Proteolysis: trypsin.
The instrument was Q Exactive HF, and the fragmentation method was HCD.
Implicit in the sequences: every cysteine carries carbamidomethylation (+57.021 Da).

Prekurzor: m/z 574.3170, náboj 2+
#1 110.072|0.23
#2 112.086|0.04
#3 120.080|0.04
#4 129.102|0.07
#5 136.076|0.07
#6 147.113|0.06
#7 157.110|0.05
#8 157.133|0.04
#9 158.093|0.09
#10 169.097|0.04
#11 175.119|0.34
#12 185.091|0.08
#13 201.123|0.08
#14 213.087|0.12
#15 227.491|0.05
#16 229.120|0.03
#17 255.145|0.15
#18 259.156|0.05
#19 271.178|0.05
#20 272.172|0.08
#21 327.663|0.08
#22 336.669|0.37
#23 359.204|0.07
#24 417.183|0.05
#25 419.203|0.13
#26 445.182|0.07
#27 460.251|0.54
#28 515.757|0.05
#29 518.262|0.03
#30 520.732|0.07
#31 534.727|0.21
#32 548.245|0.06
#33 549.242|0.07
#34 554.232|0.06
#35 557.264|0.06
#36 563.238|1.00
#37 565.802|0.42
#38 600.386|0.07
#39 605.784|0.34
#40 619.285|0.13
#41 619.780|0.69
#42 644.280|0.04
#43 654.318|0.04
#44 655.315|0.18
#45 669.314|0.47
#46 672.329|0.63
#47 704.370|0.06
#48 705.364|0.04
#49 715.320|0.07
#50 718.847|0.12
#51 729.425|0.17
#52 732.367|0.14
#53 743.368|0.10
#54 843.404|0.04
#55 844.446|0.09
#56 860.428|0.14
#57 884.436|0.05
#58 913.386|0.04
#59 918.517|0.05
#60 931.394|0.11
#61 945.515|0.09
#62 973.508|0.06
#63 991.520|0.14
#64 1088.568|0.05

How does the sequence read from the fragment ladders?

Precursor at m/z 574.3170 and 2+, hence neutral mass 1146.619 Da.

y-ion ladder, read starting at the C-terminus, from H2O plus a proton (19.018):
y1 175.119: +156.101 = R
y 600.386: +425.267 = a gap, left open
y 729.425: +129.039 = E
y 844.446: +115.021 = D
y 991.520: +147.074 = F
Whole peptide (MH+) minus the last y ion: 156.11 = R

We read the b series from the N-terminus, starting from a proton (1.007):
b 419.203: +418.196 = a gap, left open
b 548.245: +129.042 = E
b 619.285: +71.040 = A
b 732.367: +113.082 = L/I
b 860.428: +128.061 = Q
b 973.508: +113.080 = L/I
Between the last b ion and the whole peptide (MH+ - H2O): 156.11 = R

Sequence matched: RFDEAIQLR (theoretical mass 1146.615 Da). Caveat: nothing in these steps tells L from I.

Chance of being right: 99%
Peak assignments:
175.119 → y1
600.386 → y5
729.425 → y6
844.446 → y7
991.520 → y8
419.203 → b3
548.245 → b4
619.285 → b5
732.367 → b6
860.428 → b7
973.508 → b8
158.093 → y1-NH3
271.178 → y2-NH3
843.404 → b7-NH3
704.370 → a6
945.515 → a8
565.802 → p-NH3(2+)
112.086 → immonium R-NH3
120.080 → immonium F